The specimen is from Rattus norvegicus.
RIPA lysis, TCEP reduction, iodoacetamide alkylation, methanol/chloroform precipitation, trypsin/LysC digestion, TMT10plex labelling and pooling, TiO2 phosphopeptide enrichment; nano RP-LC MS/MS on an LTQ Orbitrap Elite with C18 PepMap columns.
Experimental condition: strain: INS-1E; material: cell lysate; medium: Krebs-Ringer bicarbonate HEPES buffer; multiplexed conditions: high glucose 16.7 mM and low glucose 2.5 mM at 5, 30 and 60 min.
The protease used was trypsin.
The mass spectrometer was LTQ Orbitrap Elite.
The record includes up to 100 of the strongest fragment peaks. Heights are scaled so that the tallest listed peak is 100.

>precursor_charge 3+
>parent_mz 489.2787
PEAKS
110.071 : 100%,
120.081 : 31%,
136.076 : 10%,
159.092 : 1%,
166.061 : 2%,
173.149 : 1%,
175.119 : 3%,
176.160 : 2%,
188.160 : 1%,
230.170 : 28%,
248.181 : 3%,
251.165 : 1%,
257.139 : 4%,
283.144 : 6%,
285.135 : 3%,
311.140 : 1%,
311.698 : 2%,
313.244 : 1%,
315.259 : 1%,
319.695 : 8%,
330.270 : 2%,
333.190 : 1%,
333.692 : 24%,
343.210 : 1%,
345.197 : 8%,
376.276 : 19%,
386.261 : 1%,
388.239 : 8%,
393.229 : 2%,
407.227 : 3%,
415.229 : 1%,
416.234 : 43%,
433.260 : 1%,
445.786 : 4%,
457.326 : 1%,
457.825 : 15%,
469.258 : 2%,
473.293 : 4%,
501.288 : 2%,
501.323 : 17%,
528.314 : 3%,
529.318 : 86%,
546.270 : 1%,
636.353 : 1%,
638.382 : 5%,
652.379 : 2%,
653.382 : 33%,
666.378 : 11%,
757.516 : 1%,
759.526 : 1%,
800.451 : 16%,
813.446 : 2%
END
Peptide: [TMT6plex]-DAIHFYNK[TMT6plex] (0.99)
Molecular formula: C63[13C]8H106N14[15N]2O17
Calculated mass: 1464.8131 Da
Error: +0.8 ppm
Cleavages seen: 6 of 7
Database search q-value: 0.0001
From protein: Stress-induced-phosphoprotein 1 (Stip1, O35814)
Species: Rattus norvegicus
Measured neutral mass: 1464.814 Da
Order not shown by the fragments: Y6-N7
What each peak is: immonium H 110.071 | immonium F 120.081 | immonium Y 136.076 | cleaved tag 230.170 | internal-HF-CO 257.139 | internal-FY-CO 283.144 | internal-HF 285.135 | internal-FY 311.140 | b4^2 333.692 | b1 345.197 | y1 376.276 | a2 388.239 | b5^2 407.227 | b2 416.234 | y5^2 469.258 | y2-NH3 473.293 | a3 501.323 | b3 529.318 | y3-NH3 636.353 | a4 638.382 | y3 653.382 | b4 666.378 | y4 800.451 | b5 813.446